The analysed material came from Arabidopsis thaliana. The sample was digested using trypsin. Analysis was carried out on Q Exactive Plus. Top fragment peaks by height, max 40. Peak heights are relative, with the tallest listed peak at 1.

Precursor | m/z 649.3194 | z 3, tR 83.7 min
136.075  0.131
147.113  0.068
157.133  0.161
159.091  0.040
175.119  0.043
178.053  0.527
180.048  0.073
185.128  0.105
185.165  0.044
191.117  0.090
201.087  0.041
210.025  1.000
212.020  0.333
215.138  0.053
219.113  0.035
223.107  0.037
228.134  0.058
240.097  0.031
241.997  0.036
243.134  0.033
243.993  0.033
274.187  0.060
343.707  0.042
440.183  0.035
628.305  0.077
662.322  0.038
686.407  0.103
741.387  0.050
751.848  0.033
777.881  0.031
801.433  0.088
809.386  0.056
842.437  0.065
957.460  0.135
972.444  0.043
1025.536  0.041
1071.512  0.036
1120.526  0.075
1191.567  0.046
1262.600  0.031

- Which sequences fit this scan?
  ALLEQEAAYN[+0.9840]TLSQEHK, probability 99%

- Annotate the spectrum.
  - Y immonium, 136.08
- y1, 147.11
- a2, 157.13
- b2, 185.13
- y5, 628.31
- y6, 741.39
- y13-NH3²⁺, 751.85
- y7, 842.44
- y8, 957.46
- y9, 1120.53
- y10, 1191.57
- y11, 1262.60

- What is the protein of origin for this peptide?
  NAB domain-containing protein (At1g64330, A0A5S9WRX0), residues 266 to 282 (shared; other genes: 3).

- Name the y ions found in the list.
  y1, y5, y6, y7, y8, y9, y10 and y11.

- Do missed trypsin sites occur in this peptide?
  None were missed.